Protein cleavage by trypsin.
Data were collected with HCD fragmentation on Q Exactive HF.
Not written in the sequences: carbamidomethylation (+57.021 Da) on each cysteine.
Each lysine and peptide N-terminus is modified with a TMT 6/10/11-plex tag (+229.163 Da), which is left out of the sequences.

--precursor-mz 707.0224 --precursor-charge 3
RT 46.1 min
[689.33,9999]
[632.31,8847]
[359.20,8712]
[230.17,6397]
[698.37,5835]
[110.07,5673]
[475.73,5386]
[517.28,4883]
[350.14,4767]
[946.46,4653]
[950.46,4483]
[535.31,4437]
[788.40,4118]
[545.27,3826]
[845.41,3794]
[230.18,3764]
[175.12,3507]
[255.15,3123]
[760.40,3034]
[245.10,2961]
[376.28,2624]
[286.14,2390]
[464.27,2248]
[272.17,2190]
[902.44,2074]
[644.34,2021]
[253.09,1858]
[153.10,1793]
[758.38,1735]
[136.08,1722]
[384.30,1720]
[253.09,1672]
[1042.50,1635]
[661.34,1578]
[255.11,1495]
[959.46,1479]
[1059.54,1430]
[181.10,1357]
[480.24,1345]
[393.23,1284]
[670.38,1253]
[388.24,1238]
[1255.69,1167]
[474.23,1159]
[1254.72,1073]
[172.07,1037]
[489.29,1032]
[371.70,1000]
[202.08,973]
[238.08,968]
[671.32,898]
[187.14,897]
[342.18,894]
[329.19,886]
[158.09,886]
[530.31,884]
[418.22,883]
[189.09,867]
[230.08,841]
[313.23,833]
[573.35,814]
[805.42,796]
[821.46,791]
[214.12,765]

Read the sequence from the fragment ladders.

The 3+ precursor ion, m/z 707.0224, has neutral mass 2118.045 Da.

The y series is read from the C-terminus and starts from water plus a proton (19.018):
y1 175.12: +156.10 = R
y2 272.17: +97.05 = P
y3 359.20: +87.03 = S
y4 474.23: +115.03 = D
y5 545.27: +71.04 = A
y6 644.34: +99.07 = V
y7 758.38: +114.04 = N
y8 845.41: +87.03 = S
y9 946.46: +101.05 = T
y10 1059.54: +113.08 = L/I
From: last y ion; to: whole peptide (MH+); difference: 1059.51 = a stretch of undetermined residues

b series (read from the N-terminus; start 1.007, a proton):
b2 388.24: +387.23 = a gap that may be A + S, or G + T, after taking off the terminal +229.16 (this step gives no order)
b3 517.28: +129.04 = E
b4 632.31: +115.03 = a mass that would fit D
b5 689.33: +57.02 = G
b6 788.40: +99.07 = V
b7 902.44: +114.04 = N
b8 959.46: +57.02 = G

Given the precursor mass, the b ion at 959.46 and the y ion at 1059.54 break bonds that are 101.06 apart: T

Combined: [gap 387.23]E[gap 115.03]GVNGTLTSNVADSPR. These steps give only the mass of each gap. Read L as L or I.

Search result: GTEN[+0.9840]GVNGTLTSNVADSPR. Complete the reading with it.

[+229.1629]-GT weighs 387.232, for the gap of 387.23.
N[+0.9840] weighs 115.027, for the gap of 115.03.
The peptide's calculated mass is 2118.039 Da.

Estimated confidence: firm
Annotated peaks: 158.09: y1-NH3+, 172.07: internal-NG, 175.12: y1+, 189.09: internal-TS, 202.08: internal-SN, 214.12: internal-VN, 230.17: tag ion, 255.15: y2-NH3+, 272.17: y2+, 286.14: internal-VAD, 342.18: y3-NH3+, 359.20: y3+, 388.24: b2+, 474.23: y4+, 489.29: a3+, 517.28: b3+, 545.27: y5+, 632.31: b4+, 644.34: y6+, 661.34: a5+, 671.32: b5-H2O+, 689.33: b5+, 758.38: y7+, 760.40: a6+, 788.40: b6+, 845.41: y8+, 902.44: b7+, 946.46: y9+, 959.46: b8+, 1042.50: b9-H2O+, 1059.54: y10+